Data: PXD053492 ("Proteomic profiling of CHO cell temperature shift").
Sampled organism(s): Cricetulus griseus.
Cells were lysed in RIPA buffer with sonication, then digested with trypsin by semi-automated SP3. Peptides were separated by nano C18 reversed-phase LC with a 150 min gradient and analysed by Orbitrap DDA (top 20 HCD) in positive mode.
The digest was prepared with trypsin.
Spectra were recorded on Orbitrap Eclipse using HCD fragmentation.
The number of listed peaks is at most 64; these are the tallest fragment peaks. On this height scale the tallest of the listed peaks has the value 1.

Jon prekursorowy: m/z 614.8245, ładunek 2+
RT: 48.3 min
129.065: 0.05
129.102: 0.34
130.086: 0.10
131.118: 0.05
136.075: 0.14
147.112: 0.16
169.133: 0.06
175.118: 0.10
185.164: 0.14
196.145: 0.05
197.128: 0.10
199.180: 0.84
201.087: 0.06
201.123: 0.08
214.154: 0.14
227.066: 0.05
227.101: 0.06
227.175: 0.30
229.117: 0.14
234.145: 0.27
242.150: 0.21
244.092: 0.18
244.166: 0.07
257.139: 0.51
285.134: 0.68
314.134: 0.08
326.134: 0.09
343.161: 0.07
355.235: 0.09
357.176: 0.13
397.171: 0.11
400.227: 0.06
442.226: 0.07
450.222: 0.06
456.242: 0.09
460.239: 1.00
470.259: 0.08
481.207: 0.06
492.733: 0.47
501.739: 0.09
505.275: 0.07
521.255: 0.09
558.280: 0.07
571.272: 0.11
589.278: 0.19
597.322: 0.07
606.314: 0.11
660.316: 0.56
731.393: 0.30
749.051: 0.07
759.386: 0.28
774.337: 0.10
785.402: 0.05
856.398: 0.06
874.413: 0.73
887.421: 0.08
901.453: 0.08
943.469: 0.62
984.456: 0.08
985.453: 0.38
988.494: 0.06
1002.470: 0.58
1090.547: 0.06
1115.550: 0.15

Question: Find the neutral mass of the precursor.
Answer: Mass (neutral) 1227.634 Da, computed as (m/z − 1.00728) × 2.

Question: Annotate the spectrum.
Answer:
mz,ion
147.11,y(1)
234.15,y(2)
460.24,y(4)
589.28,y(5)
660.32,y(6)
759.39,y(7)
874.41,y(8)
1002.47,y(9)
501.74,y(9)++
1115.55,y(10)
558.28,y(10)++
227.18,b(2)
355.24,b(3)
470.26,b(4)
129.10,y(1)-H2O
130.09,y(1)-NH3
442.23,y(4)-H2O
571.27,y(5)-H2O
856.40,y(8)-H2O
984.46,y(9)-H2O
985.45,y(9)-NH3
492.73,y(9)-H2O++
199.18,a(2)
606.31,p-NH3++
201.09,internal AE
214.15,internal LQ-CO
227.10,internal EP
242.15,internal LQ
244.09,internal QD
314.13,internal PES
343.16,internal QDV
357.18,internal LQD
456.24,internal LQDV

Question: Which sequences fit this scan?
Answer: ILQDVAEPESK, probability 99%
Probably mixed in: HFPDPIASSEK/2 at m/z 614.30, with b(2) 285.13, y(4) 450.22, y(5) 521.26, y(7) 731.39, y(9) 943.47